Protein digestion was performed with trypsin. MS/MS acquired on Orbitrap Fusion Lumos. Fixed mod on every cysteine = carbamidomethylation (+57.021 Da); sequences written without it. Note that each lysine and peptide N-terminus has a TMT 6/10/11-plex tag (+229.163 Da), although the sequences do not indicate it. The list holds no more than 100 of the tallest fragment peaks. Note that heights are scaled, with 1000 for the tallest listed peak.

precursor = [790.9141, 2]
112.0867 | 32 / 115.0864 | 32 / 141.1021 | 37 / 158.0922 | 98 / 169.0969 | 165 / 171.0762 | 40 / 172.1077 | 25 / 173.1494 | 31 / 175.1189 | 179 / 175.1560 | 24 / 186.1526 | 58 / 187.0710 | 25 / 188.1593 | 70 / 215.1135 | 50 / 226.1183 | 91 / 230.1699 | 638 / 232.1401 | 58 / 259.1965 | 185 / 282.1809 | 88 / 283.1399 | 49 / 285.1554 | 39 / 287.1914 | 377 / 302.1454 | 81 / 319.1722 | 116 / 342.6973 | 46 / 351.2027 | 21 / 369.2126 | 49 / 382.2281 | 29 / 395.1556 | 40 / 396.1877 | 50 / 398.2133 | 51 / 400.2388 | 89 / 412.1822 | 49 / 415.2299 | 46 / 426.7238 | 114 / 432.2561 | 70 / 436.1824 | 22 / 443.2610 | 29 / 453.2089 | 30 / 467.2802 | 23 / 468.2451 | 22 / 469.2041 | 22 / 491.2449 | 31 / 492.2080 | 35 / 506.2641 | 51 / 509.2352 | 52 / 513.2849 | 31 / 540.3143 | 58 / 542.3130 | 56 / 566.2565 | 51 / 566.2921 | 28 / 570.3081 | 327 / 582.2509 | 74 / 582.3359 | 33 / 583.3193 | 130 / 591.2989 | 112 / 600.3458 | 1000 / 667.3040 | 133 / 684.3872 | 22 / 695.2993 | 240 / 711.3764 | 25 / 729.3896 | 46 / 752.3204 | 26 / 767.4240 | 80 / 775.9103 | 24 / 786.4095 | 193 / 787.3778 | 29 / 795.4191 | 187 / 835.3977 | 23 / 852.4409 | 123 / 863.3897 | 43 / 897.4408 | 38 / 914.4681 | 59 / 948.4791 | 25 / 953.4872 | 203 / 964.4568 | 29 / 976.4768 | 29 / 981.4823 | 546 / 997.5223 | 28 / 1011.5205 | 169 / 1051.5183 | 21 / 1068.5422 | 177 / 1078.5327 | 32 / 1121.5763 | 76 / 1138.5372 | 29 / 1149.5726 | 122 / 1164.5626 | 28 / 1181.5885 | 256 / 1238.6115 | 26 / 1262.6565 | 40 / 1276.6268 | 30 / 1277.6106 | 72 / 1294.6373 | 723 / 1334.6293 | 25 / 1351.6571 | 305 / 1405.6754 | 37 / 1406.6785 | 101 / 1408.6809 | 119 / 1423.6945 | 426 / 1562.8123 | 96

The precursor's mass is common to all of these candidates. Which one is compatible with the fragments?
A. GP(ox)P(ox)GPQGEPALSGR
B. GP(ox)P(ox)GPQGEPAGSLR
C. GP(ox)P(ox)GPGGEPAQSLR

Answer: A

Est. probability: 90%
Ion assignments: imm R-NH3 (112.0867) | int PA-CO (141.1021) | y1-NH3 (158.0922) | int PA (169.0969) | int P(ox)G (171.0762) | y1 (175.1189) | int GE (187.0710) | y2-NH3 (215.1135) | int PQ (226.1183) | whole tag (230.1699) | y2 (232.1401) | a1 (259.1965) | int PAL (282.1809) | int GPQ (283.1399) | b1 (287.1914) | y3-NH3 (302.1454) | y3 (319.1722) | int PALS (369.2126) | b2-H2O (382.2281) | int P(ox)GPQ (396.1877) | b2 (400.2388) | int PQGE (412.1822) | y4-NH3 (415.2299) | y4 (432.2561) | int P(ox)GPQG (453.2089) | y10 2+ (506.2641) | int P(ox)P(ox)GPQ (509.2352) | b3 (513.2849) | a4 (542.3130) | int P(ox)P(ox)GPQG (566.2565) | b4 (570.3081) | int P(ox)GPQGE (582.2509) | y6-H2O (582.3359) | y6-NH3 (583.3193) | y12 2+ (591.2989) | y6 (600.3458) | y7-H2O (711.3764) | y7 (729.3896) | a6 (767.4240) | y8 (786.4095) | b6 (795.4191) | b7 (852.4409) | y9-NH3 (897.4408) | y9 (914.4681) | a8 (953.4872) | b8-NH3 (964.4568) | b8 (981.4823) | y10 (1011.5205) | y11-NH3 (1051.5183) | y11 (1068.5422) | b9 (1078.5327) | a10 (1121.5763) | b10 (1149.5726) | y12-NH3 (1164.5626) | y12 (1181.5885) | b11 (1262.6565) | y13-H2O (1276.6268) | y13-NH3 (1277.6106) | y13 (1294.6373)